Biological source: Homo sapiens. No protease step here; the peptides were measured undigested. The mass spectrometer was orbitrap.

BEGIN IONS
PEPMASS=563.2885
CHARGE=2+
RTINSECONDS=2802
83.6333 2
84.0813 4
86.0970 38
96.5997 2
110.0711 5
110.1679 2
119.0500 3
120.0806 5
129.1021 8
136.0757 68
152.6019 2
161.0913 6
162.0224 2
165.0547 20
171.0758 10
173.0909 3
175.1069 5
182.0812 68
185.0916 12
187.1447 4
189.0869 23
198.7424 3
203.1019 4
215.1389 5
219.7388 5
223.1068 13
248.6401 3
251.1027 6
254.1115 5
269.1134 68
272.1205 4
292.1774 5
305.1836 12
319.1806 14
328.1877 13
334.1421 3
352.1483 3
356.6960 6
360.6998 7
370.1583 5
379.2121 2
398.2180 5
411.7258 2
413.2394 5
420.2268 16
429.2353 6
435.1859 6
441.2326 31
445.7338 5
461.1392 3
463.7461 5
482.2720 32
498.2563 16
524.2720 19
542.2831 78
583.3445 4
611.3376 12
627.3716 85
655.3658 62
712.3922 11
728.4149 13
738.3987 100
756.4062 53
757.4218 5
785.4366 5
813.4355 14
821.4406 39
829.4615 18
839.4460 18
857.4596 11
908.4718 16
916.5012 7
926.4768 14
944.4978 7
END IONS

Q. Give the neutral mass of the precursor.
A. Subtract 1.00728 from the m/z and multiply the result by 2: 1124.562 Da.

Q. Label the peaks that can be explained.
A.
immonium L/I	86.0970
immonium H	110.0711
immonium F	120.0806
immonium Y	136.0757
internal-TS-CO	161.0913
internal-TS-H2O	171.0758
internal-TT-CO	175.1069
y1	182.0812
internal-TT-H2O	185.0916
internal-TI-CO	187.1447
internal-TS	189.0869
internal-TT	203.1019
internal-TI	215.1389
y2-H2O	251.1027
y2	269.1134
b5-H2O++	319.1806
b5++	328.1877
y3-H2O	352.1483
y3	370.1583
a3	413.2394
b7-H2O++	420.2268
b7++	429.2353
b3	441.2326
b8-H2O++	463.7461
b4-H2O	524.2720
b4	542.2831
a5	627.3716
b5	655.3658
a6	728.4149
b6-H2O	738.3987
b6	756.4062
a7	829.4615
b7-H2O	839.4460
b7	857.4596
a8	916.5012
b8-H2O	926.4768
b8	944.4978

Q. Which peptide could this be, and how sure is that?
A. RFHTITTSY - 0.99